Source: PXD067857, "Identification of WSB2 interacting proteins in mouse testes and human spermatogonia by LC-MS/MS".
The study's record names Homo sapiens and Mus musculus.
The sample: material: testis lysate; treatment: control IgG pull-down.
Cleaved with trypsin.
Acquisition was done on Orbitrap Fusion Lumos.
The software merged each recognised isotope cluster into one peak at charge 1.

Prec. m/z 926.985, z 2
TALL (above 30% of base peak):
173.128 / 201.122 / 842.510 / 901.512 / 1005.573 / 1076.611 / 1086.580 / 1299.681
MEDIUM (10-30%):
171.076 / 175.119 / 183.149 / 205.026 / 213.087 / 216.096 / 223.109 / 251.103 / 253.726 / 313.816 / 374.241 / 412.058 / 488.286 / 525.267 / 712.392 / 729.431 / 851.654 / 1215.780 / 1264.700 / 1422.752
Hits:
1. SLETSASTAYLQINNLK (confidence 99%)
Share of listed intensity explained: 51%; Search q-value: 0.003; Precursor neutral mass: 1851.955 Da
Assigned peaks:
173.128 a2
201.122 b2
374.241 y3
488.286 y4
712.392 y6-NH3
729.431 y6
842.510 y7
1005.573 y8
1076.611 y9
1264.700 y11
1422.752 y13